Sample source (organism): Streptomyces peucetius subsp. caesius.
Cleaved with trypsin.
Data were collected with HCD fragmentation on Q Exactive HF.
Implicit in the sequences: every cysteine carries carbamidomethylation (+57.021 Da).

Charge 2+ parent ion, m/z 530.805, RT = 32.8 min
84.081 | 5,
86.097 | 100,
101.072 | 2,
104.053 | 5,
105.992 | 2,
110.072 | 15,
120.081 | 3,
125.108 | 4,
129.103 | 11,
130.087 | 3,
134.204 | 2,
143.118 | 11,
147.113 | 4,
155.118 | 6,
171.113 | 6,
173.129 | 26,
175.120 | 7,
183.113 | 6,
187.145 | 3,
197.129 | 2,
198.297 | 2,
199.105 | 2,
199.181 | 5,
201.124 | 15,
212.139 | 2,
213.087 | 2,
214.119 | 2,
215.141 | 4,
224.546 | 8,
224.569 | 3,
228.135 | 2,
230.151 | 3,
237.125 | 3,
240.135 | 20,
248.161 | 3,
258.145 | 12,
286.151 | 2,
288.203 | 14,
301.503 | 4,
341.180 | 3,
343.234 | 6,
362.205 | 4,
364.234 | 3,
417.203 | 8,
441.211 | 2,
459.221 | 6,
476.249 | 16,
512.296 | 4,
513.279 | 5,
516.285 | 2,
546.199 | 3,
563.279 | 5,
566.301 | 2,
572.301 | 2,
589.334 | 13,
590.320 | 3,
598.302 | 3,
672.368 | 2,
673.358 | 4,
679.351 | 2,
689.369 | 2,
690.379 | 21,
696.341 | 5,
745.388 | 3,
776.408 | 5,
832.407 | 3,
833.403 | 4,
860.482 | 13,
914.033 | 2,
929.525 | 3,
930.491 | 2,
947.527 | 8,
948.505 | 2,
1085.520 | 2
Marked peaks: 147.113 (y1) | 248.161 (y2) | 362.205 (y3) | 476.249 (y4) | 589.334 (y5) | 690.379 (y6) | 860.482 (y8) | 947.527 (y9) | 201.124 (b2) | 258.145 (b3) | 129.103 (y1-H2O) | 130.087 (y1-NH3) | 459.221 (y4-NH3) | 572.301 (y5-NH3) | 672.368 (y6-H2O) | 673.358 (y6-NH3) | 930.491 (y9-NH3) | 183.113 (b2-H2O) | 240.135 (b3-H2O) | 173.129 (a2) | 230.151 (a3) | 143.118 (int. GL-CO) | 171.113 (int. GL) | 187.145 (int. LT-CO) | 197.129 (int. LT-H2O) | 215.141 (int. LT) | 228.135 (int. LN) | 84.081 (immonium K-NH3) | 86.097 (immonium L/I)
Rank 1: LSGLTLNNTK, 99%
Modified residues: none | Intensity explained: 65% | Bond coverage: 9 of 9 | Protein: Thioredoxin reductase (trxB, A0ABY6I8M1) | Residues: 214-223 | Protein's organism: Streptomyces peucetius | Neutral mass: 1059.595 Da | Order taken from the database: none